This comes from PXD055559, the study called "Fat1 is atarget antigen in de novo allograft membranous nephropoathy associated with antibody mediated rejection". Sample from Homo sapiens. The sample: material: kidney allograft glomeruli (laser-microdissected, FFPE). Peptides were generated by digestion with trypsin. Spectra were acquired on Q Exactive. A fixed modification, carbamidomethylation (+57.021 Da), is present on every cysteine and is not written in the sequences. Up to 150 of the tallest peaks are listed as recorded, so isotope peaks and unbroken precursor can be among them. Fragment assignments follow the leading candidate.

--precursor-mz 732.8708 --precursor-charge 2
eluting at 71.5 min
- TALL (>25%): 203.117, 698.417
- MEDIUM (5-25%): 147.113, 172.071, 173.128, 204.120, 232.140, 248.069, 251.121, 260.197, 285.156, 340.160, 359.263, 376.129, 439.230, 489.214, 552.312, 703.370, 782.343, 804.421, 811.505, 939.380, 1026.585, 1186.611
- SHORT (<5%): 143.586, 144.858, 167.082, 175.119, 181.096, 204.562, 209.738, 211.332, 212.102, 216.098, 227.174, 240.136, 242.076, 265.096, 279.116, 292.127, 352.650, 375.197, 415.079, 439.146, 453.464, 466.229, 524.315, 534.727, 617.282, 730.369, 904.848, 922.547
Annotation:
y1	147.113
int. PN	212.102
int. SQ	216.098
int. CS	248.069
a2	251.121
y2	260.197
b2	279.116
int. PNQ	340.160
y3	359.263
int. CSQ	376.129
b3	439.146
int. PNQV	439.230
int. CSQL	489.214
int. PNQVL	552.312
y6	698.417
y7	811.505
y9	1026.585
y10	1186.611
Assignment: FMCSQLPNQVLK
Confidence in the match: very strong
Modifications: only the fixed ones; Error: +0.4 ppm; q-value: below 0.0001